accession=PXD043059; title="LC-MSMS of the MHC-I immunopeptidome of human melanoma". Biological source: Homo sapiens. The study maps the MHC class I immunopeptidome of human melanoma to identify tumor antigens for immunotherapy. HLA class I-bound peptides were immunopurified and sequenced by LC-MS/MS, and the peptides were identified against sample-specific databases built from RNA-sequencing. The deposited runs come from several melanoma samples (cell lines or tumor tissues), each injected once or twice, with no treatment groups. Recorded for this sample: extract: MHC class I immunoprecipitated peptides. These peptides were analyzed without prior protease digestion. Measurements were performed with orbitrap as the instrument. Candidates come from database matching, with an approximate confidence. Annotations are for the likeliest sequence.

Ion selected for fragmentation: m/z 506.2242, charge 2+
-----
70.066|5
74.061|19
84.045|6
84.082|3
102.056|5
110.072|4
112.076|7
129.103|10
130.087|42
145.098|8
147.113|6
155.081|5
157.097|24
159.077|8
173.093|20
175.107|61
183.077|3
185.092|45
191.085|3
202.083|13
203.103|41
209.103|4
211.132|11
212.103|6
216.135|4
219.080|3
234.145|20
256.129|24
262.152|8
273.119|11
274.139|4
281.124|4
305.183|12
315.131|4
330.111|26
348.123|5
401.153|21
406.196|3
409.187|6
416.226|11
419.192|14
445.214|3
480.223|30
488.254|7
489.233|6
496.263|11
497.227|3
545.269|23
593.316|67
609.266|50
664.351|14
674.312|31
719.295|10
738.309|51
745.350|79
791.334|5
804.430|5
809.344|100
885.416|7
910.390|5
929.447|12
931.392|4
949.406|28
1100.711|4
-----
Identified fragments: 262.15 (y2 +SR), 409.19 (y3 +M[Oxidation]), 480.22 (y4 +A), 609.27 (y5 +E), 738.31 (y6 +E), 809.34 (y7 +A), 910.39 (y8 +T), 203.10 (b2 +TT), 274.14 (b3 +A), 416.23 (y4-CH4SO), 545.27 (y5-CH4SO), 674.31 (y6-CH4SO), 745.35 (y7-CH4SO), 791.33 (y7-H2O), 185.09 (b2-H2O), 256.13 (b3-H2O), 74.06 (a1), 175.11 (a2), 145.10 (internal-TA-CO), 155.08 (internal-TA-H2O), 173.09 (internal-TA), 191.09 (internal-AM[Oxidation]-CO), 219.08 (internal-AM[Oxidation]), 330.11 (internal-EAM[Oxidation]-H2O), 348.12 (internal-EAM[Oxidation]), 84.05 (imm E-H2O), 102.06 (imm E)
Call: TTAEEAM[Oxidation]SR
Probability correct: 0.99
Runners-up: none
Chemical formula: C38H66N12O18S
Precursor error: -0.0 ppm
Cleavages seen: 7 of 8
Protein's organism: Homo sapiens